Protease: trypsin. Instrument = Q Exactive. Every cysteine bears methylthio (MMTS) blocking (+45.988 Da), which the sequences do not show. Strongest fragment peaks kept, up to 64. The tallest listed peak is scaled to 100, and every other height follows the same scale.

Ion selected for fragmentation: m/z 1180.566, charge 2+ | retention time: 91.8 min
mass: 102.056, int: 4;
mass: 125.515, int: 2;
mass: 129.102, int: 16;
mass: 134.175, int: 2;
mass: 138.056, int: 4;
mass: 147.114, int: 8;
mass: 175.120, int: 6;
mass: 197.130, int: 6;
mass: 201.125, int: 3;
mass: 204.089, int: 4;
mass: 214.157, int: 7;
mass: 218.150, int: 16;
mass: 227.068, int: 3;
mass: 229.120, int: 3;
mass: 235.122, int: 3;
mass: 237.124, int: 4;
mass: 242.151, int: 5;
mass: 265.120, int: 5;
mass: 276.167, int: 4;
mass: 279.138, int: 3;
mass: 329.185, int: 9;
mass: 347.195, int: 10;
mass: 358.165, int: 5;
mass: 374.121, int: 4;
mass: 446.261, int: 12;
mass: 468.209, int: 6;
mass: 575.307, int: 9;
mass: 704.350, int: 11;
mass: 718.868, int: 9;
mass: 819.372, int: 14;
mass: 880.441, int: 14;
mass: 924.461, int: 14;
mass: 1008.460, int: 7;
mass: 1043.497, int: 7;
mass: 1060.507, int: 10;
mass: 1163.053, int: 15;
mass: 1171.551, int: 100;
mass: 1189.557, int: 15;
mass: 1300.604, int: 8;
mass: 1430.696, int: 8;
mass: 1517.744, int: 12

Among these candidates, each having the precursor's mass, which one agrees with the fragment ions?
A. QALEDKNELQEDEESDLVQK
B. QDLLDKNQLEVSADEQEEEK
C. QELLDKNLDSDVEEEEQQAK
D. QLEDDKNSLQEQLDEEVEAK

D (QLEDDKNSLQEQLDEEVEAK). In terms of matched b and y ions, the counts are 2 for A, 1 for B, 2 for C and 16 for D.

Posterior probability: 90%
Annotated peaks: 102.056 immonium E; 129.102 y1-H2O+; 147.114 y1+; 201.125 y2-NH3+; 214.157 a2+; 218.150 y2+; 229.120 int. LD; 242.151 b2+; 329.185 y3-H2O+; 347.195 y3+; 358.165 int. LED; 374.121 int. DEE; 446.261 y4+; 468.209 b4-H2O+; 575.307 y5+; 704.350 y6+; 819.372 y7+; 880.441 y15++; 1043.497 b9+; 1060.507 y9+; 1171.551 b10+; 1189.557 y10+; 1300.604 b11+; 1430.696 y12+; 1517.744 y13+